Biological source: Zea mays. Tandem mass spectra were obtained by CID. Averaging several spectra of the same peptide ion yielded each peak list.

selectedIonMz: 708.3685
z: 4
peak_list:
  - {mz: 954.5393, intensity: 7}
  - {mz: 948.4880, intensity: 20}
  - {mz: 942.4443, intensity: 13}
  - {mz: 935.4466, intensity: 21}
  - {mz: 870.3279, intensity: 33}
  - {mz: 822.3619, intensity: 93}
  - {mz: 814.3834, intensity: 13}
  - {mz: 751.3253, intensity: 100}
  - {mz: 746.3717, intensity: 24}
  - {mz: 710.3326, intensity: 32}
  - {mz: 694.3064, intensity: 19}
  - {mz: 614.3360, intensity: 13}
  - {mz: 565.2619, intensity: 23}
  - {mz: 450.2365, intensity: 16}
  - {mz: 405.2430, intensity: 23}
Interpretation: VGQEASLEQWLLHPPPLLAGEDQFR (90%)
Modifications: none
Monoisotopic mass: 2829.4450 Da
Intensity explained: 81%
Order not fixed by the main ion series: V1-E8, W10-H13, P14-L17, Q23-R25
Peak annotations: 405.2430 [internal-PPPL]; 450.2365 [y3]; 565.2619 [y4]; 694.3064 [y5]; 746.3717 [b13++]; 751.3253 [y6]; 814.3834 [b8]; 822.3619 [y7]; 935.4466 [y8]; 942.4443 [b9]; 948.4880 [b17++]